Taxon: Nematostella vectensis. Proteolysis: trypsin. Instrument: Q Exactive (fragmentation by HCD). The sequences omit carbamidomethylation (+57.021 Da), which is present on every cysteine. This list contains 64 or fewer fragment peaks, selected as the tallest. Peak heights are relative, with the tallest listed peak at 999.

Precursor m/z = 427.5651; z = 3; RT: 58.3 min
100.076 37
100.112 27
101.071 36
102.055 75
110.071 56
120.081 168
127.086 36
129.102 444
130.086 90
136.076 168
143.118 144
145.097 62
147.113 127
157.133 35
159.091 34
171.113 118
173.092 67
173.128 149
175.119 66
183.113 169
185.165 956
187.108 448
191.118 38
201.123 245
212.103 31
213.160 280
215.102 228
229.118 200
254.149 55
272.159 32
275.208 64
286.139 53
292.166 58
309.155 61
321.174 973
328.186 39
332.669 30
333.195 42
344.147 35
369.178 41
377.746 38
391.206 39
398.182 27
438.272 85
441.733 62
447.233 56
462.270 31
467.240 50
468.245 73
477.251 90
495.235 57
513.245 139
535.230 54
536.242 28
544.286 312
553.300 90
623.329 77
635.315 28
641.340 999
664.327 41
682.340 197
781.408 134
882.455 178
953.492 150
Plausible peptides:
  LDVATVEDYKK (fairly confident)
PTMs: none
Formula: C57H93N13O20
Intensity explained: 31%
Cleavages seen: 9 of 10
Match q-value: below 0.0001
Precursor neutral mass: 1279.673 Da
Residues whose order the peaks leave open: L1-D2
Peaks accounted for:
* 147.113 = y1
* 275.208 = y2
* 438.272 = y3
* 553.300 = y4
* 682.340 = y5
* 781.408 = y6
* 391.206 = y6(2+)
* 882.455 = y7
* 441.733 = y7(2+)
* 953.492 = y8
* 477.251 = y8(2+)
* 229.118 = b2
* 328.186 = b3
* 129.102 = y1-H2O
* 130.086 = y1-NH3
* 664.327 = y5-H2O
* 332.669 = y5-H2O(2+)
* 468.245 = y8-H2O(2+)
* 201.123 = a2
* 254.149 = internal VAT-H2O
* 272.159 = internal VAT
* 286.139 = internal DVA
* 344.147 = internal VED
* 102.055 = imm(E)
* 136.076 = imm(Y)